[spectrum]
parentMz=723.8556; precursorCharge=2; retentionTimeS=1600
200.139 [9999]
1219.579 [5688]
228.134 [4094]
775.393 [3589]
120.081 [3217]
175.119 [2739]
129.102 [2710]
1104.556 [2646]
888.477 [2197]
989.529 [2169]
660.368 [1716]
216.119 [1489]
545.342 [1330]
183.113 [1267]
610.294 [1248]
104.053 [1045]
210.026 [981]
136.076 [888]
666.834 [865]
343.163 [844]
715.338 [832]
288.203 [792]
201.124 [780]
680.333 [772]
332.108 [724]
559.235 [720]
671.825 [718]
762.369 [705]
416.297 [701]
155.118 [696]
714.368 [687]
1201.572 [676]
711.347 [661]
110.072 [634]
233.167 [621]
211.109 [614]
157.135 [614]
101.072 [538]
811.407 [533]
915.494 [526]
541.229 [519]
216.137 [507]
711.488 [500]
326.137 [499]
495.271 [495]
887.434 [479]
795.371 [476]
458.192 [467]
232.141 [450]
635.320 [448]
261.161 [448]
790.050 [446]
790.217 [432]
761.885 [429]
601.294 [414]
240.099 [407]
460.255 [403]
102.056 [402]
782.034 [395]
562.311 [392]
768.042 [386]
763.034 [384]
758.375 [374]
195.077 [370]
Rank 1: NLDDTIDDEKLR (99%)
Calculated mass: 1445.6998 Da
Error: -2.2 ppm
Share of listed intensity explained: 63%
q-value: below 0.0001
Observed mass: 1445.697 Da
Stretches of unproven order: none
Peak assignments: y1 = 175.119, y2 = 288.203, y3 = 416.297, y4 = 545.342, y5 = 660.368, y6 = 775.393, y7 = 888.477, y8 = 989.529, y8++ = 495.271, y9 = 1104.556, y10 = 1219.579, y10++ = 610.294, y11++ = 666.834, b2 = 228.134, b3 = 343.163, b4 = 458.192, b5 = 559.235, y6-NH3 = 758.375, y10-H2O = 1201.572, y10-H2O++ = 601.294, b2-NH3 = 211.109, b3-NH3 = 326.137, b5-H2O = 541.229, a2 = 200.139, precursor-NH3++ = 715.338, internal DDT = 332.108, imm(E) = 102.056

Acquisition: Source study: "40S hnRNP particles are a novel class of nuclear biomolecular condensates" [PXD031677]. Sampled organism(s): Homo sapiens. Peptides were produced with trypsin as the protease.